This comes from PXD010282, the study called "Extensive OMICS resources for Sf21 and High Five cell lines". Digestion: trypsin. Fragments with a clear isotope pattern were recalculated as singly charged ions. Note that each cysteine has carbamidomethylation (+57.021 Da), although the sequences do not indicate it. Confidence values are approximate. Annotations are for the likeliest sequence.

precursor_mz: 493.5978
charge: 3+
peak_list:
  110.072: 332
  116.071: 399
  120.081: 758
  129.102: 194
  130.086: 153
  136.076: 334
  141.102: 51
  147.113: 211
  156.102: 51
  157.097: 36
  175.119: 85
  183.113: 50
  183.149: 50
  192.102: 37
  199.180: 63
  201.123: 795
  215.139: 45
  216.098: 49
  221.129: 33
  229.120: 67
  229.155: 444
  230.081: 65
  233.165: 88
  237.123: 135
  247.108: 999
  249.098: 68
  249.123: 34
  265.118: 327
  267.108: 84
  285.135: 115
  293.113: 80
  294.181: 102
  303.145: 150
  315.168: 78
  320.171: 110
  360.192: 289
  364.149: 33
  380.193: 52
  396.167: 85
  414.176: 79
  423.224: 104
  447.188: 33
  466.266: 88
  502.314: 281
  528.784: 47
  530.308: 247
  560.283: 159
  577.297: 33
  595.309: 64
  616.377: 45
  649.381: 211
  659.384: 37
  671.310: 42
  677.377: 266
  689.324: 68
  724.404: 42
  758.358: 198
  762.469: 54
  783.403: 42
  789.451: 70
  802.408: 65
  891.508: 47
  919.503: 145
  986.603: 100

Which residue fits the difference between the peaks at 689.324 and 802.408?
The gap is 113.084, which matches leucine or isoleucine (L/I), residue mass 113.084.

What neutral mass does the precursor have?
The neutral mass is 1477.772 Da, from (m/z − 1.00728) × 3.

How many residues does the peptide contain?
The peptide has 11 residues.

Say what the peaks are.
120.081 → imm F
136.076 → imm Y
110.072 → imm H
502.314 → a(4)
677.377 → b(5)
530.308 → b(4)
649.381 → a(5)
147.113 → y(1)
129.102 → y(1)-H2O
560.283 → y(4)
130.086 → y(1)-NH3
303.145 → b(2)-NH3
919.503 → b(7)
320.171 → b(2)
423.224 → y(3)
396.167 → EHF-H2O internal
414.176 → EHF internal
689.324 → y(5)
802.408 → y(6)
380.193 → LEH internal
528.784 → b(8) 2+
891.508 → a(7)
671.310 → y(5)-H2O

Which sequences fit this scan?
YRPLFLEHFEK
Probability correct: 0.99
Close rivals: none close

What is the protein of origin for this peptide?
non-specific serine/threonine protein kinase (LOC118277583, A0A9R0DGG8, Spodoptera frugiperda), residues 425 to 435 (not unique: other genes encoding it, 1).

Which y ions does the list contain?
y1, y3, y4, y5 and y6.

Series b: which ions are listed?
b2, b4, b5, b7 and b8.